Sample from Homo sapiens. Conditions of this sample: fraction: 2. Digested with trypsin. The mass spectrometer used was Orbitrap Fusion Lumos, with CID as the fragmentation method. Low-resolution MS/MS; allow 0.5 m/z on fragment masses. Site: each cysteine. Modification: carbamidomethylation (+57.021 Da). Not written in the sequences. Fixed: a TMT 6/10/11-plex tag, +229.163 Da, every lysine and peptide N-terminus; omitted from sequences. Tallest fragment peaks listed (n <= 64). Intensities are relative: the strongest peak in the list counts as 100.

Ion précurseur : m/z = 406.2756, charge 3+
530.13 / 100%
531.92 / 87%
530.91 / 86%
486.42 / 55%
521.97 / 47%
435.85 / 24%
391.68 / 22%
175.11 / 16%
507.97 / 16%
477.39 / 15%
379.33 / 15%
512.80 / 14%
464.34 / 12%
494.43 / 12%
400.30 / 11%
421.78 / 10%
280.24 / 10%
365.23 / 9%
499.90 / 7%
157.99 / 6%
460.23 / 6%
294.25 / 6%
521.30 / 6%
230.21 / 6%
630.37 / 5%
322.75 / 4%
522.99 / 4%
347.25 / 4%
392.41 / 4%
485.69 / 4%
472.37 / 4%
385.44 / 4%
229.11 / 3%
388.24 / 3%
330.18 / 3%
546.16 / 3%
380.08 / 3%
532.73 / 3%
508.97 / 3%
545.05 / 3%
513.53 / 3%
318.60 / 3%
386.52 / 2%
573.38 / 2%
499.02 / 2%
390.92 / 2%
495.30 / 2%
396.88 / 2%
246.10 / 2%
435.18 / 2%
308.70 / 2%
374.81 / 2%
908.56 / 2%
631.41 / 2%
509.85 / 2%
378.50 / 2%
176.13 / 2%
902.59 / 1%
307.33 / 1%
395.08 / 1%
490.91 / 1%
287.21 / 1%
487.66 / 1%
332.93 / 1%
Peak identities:
* 175.11 = y1 +R
* 347.25 = y3 +TA
* 460.23 = y4 +I
* 573.38 = y5 +L
* 630.37 = y6 +G
* 294.25 = b1++ +K
* 322.75 = b2++ +G
* 379.33 = b3++ +L
* 435.85 = b4++ +I
* 486.42 = b5++ +T
* 521.97 = b6++ +A
* 229.11 = y2-NH3
* 330.18 = y3-NH3
* 477.39 = b5-H2O++
* 512.80 = b6-H2O++
* 400.30 = precursor-H2O+++
* 631.41 = y6 isotope
Match: KGLITAR
Reliability: very high
Molecular formula: C49[13C]8H103N13[15N]2O13
Calculated monoisotopic mass: 1215.8069 Da
Mass error: -1.6 ppm
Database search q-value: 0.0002